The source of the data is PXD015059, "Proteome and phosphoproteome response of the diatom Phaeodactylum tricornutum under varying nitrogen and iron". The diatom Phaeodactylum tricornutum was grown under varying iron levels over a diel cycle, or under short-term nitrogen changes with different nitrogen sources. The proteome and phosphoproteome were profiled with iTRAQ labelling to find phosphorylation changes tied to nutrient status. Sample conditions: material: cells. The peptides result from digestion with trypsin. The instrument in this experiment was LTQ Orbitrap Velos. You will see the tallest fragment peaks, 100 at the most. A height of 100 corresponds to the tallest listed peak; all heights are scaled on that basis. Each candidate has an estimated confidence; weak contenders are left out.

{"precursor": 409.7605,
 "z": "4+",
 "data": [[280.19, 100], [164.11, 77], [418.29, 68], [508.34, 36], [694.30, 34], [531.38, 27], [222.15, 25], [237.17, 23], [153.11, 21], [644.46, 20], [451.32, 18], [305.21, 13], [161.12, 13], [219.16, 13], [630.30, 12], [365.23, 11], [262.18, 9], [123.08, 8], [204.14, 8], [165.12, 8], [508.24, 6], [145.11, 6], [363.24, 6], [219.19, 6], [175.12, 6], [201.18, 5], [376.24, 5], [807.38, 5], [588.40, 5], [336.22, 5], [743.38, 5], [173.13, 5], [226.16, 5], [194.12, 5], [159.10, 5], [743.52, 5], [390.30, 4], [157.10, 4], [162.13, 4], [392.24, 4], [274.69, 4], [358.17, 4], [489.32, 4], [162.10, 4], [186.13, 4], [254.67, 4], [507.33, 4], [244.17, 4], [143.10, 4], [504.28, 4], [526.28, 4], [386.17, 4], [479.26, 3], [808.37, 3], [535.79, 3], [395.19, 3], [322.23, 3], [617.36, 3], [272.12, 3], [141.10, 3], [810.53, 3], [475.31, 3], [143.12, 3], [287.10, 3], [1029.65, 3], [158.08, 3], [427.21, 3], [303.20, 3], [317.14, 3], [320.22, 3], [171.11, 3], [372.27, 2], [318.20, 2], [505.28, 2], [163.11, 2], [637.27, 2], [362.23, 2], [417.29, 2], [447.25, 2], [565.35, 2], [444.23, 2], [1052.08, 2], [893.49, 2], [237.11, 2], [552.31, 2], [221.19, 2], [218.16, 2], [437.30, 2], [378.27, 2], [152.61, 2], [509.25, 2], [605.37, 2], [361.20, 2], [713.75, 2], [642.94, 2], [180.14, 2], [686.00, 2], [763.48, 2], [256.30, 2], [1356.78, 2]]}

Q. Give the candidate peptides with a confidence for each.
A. [+304.2054]-LILVGDGGVGK[+304.2054]
Est. probability: 0.98

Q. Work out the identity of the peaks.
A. y1(2+) = 226.16; y2(2+) = 254.67; int. VGD = 272.12; cleaved tag = 305.21; a1 = 390.30; b1 = 418.29; y7(2+) = 447.25; y1 = 451.32; y2 = 508.34; b2 = 531.38; b3 = 644.46; b4 = 743.52; y7 = 893.49

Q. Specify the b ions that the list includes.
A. b1, b2, b3 and b4.

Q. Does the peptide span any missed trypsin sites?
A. Missed cleavages: none.

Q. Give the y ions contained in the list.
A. y1, y2 and y7.